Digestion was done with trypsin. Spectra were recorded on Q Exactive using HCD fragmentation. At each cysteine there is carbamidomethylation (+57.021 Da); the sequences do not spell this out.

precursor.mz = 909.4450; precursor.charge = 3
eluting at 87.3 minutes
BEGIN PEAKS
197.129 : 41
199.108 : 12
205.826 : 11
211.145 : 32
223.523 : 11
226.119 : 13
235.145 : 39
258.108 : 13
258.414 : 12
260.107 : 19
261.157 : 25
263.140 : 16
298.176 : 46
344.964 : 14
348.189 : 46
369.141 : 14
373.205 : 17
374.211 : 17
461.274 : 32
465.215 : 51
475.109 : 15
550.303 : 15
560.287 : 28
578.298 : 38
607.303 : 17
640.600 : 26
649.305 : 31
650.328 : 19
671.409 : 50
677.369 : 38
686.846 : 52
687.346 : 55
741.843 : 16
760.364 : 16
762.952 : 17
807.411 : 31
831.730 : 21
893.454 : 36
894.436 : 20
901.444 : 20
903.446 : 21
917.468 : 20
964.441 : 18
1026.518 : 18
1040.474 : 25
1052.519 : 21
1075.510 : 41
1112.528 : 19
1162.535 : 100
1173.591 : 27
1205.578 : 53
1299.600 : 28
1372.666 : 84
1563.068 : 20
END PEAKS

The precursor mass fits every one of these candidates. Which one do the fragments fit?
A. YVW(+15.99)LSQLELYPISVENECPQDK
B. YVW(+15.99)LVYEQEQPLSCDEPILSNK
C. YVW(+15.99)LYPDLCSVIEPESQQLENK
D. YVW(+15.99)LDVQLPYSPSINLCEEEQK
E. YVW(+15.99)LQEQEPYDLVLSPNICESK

B
The b and y ions that match come to 3 for A, 11 for B, 4 for C, 4 for D and 3 for E.

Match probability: 90%
Fragment matches: 261.157 y2 | 348.189 y3 | 461.274 y4 | 671.409 y6 | 1075.510 y9 | 1162.535 y10 | 686.846 y12++ | 263.140 b2 | 465.215 b3 | 578.298 b4 | 677.369 b5 | 560.287 b4-H2O | 235.145 a2 | 550.303 a4 | 903.446 precursor-H2O+++ | 211.145 int(PL) | 226.119 int(QP) | 258.108 int(EQ) | 298.176 int(PLS) | 687.346 y12++ M+1